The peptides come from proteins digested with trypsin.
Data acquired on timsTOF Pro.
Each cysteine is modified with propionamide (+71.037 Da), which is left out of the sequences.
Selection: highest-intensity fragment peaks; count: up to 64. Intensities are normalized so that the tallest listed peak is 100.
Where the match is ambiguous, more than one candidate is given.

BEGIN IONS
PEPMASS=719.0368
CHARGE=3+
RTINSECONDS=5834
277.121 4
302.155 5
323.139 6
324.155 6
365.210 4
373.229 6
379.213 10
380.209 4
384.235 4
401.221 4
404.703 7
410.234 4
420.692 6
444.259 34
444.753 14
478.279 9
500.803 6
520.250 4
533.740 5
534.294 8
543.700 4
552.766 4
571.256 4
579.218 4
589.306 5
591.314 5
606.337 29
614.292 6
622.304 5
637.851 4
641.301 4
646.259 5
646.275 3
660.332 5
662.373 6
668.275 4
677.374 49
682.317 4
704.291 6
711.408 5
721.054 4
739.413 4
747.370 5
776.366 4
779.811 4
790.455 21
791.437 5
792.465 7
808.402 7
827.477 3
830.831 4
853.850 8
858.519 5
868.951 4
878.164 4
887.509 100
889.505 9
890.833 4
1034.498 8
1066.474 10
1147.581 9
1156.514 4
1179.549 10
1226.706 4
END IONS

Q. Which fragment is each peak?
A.
b3 302.16
int. PPE 324.16
a4 373.23
y3 379.21
b4 401.22
y8^2+ 444.26
y4 478.28
y9^2+ 500.80
int. PPELP 534.29
y5-NH3 589.31
y5 606.34
y12^2+ 662.37
y6 677.37
y7 790.46
y16-H2O^2+ 868.95
y8 887.51
y11 1226.71

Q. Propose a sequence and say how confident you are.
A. {"MGLVSCGP[Oxidation]PPELPLAQVFGR": 0.85, "MGLVSCGPP[Oxidation]PELPLAQVFGR": 0.05}
The doubt is over which residue is modified.

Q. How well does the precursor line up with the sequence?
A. The m/z calculates to 719.0395, so the error is -3.7 ppm.

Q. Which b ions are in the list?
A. b3 and b4.